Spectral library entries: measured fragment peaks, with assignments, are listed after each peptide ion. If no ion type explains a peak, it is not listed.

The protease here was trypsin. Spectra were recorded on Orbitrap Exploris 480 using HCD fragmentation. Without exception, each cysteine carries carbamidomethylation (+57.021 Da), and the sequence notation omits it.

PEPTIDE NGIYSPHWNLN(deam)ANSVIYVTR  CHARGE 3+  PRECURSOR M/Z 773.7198
110.071=9 imm(H)
136.075=25 imm(Y)
143.118=5 int. GI-CO
144.076=24 a2
158.092=3 y1-NH3
159.092=4 imm(W)
171.113=4 int. GI
172.071=100 b2
175.118=15 y1
184.071=3 int. NS-H2O
202.082=4 int. NS
207.124=6 int. PH-CO
235.119=25 int. PH
249.160=4 int. IY-CO
257.161=10 a3
259.139=4 y2-NH3
267.145=8 b3-H2O
268.129=14 b3-NH3
276.166=10 y2
277.155=4 int. IY
285.155=73 b3
304.140=5 int. SPH-H2O
322.151=4 int. SPH
324.145=5 int. HW
375.234=15 y3
421.197=5 int. PHW
485.214=10 int. YSPH
521.270=4 y4-NH3
535.241=6 int. PHWN
538.297=51 y4
640.297=3 b11-H2O^2+
648.324=6 int. PHWNL
651.381=81 y5
750.450=29 y6
763.351=5 int. PHWNLN(deam)
835.420=3 y14-H2O^2+
835.919=5 y14-NH3^2+
837.481=34 y7
844.430=16 y14^2+
883.953=7 y15-H2O^2+
884.448=10 y15-NH3^2+
892.959=32 y15^2+
927.464=4 y16-H2O^2+
934.498=5 y8-NH3
936.474=7 y16^2+
951.525=30 y8
1005.537=3 y9-NH3
1008.998=12 y17-H2O^2+
1018.006=27 y17^2+
1022.560=29 y9
1052.459=3 b9-NH3
1069.491=3 b9
1074.547=6 y18^2+
1103.061=4 y19^2+
1119.572=6 y10-H2O
1137.591=22 y10
1182.576=4 b10
1250.676=11 y11
1280.578=3 b11-NH3
1346.712=4 y12-H2O
1347.693=5 y12-NH3
1364.718=26 y12
1368.630=5 b12
1532.781=4 y13-H2O
1533.781=5 y13-NH3
1550.797=25 y13
1687.851=4 y14
Est. probability: 98%

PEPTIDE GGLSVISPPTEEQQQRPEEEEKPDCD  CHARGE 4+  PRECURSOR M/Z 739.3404
134.045=3 y1
157.097=21 int. SP-CO
159.112=8 int. SV-CO
173.128=5 int. LS-CO
183.113=4 int. LS-H2O
185.092=13 int. SP
187.107=6 int. SV
199.107=3 int. PT
200.139=5 a3
201.123=8 int. LS
213.087=4 int. PD
228.134=14 b3
282.181=5 int. LSV-H2O
287.172=4 a4
294.075=9 y2
296.161=3 int. PPT
297.155=19 b4-H2O
300.191=5 int. LSV
315.166=11 b4
373.117=4 int. PDC
386.239=7 a5
396.223=22 b5-H2O
414.234=11 b5
425.202=4 int. PPTE
499.324=4 a6
506.154=35 y4
509.307=5 b6-H2O
527.318=5 b6
554.246=6 int. PPTEE
596.339=4 b7-H2O
614.352=3 b7
634.251=7 y5
682.304=5 int. PPTEEQ
702.287=6 y11^2+
748.650=13 y18^3+
763.292=5 y6
766.319=8 y12^2+
781.000=100 y19^3+
810.008=4 y20^3+
810.350=6 y20^3+ iso1
821.343=3 y13-H2O^2+
821.840=4 y13-NH3^2+
822.343=5 y13-NH3^2+ iso1
830.349=13 y13^2+
885.868=6 y14-NH3^2+
894.380=9 y14^2+
958.899=14 y15^2+
1023.417=8 y16^2+
1064.942=3 y17-H2O^2+
1065.446=5 y17-H2O^2+ iso1
1073.943=9 y17^2+
1113.465=8 y18-H2O^2+
1122.470=37 y18^2+
1161.981=3 y19-H2O^2+
1162.489=5 y19-NH3^2+
1170.997=9 y19^2+
1214.506=7 y20^2+
1247.476=5 y10
1411.646=3 y24-H2O^2+
Est. probability: 99%

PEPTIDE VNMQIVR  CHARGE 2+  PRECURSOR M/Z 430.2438
158.092=3 y1-NH3
175.119=32 y1
185.165=2 int. IV-CO
186.123=9 a2
197.092=19 b2-NH3
213.160=2 int. IV
214.118=46 b2
214.154=2 int. QI-CO
218.096=6 int. NM-CO
242.150=2 int. QI
246.090=3 int. NM
257.161=6 y2-NH3
260.106=13 int. MQ
274.187=17 y2
323.688=2 y5^2+
328.132=6 b3-NH3
345.158=9 b3
370.243=5 y3-NH3
373.190=6 int. MQI
374.149=5 int. NMQ
387.271=43 y3
456.191=4 b4-NH3
472.257=1 int. MQIV
487.232=2 int. NMQI
497.321=3 y4-H2O
498.301=11 y4-NH3
515.329=49 y4
629.343=3 y5-NH3
646.370=100 y5
743.386=27 y6-NH3
760.412=85 y6
Est. probability: 99%